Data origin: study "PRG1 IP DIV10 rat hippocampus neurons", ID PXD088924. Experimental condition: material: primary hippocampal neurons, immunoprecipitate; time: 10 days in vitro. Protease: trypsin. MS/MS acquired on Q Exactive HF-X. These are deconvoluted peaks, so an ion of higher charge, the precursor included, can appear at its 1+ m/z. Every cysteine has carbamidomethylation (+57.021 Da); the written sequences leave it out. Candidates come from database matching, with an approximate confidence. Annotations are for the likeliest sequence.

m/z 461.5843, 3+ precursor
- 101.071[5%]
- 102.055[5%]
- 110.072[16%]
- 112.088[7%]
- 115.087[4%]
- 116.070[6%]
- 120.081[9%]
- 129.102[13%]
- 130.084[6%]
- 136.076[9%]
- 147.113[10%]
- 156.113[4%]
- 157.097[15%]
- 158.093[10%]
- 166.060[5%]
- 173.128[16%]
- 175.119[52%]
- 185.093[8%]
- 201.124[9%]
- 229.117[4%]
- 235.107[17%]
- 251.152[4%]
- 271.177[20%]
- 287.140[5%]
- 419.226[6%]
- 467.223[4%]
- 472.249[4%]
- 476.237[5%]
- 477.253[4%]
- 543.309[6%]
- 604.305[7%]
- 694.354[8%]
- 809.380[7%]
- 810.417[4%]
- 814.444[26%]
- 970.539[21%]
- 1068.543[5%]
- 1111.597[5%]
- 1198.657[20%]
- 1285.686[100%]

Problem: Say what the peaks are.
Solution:
175.119: y(1)
604.305: y(5)
814.444: y(7)
970.539: y(8)
1198.657: y(10)
1285.686: y(11)
185.093: b(2)
158.093: y(1)-17
287.140: y(2)-17
477.253: y(8)-17^2
1068.543: y(9)-17
157.097: a(2)
173.128: SL-28 internal
201.124: SL internal
229.117: LD internal
472.249: SLDR internal
101.071: Imm-Q
102.055: Imm-E
112.088: Imm-R-17

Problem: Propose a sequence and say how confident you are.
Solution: PSLDRPIQATER, high

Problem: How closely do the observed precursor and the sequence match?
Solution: Expected m/z 461.5844; deviation -0.2 ppm.

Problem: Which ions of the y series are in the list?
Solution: y1, y5, y7, y8, y10 and y11.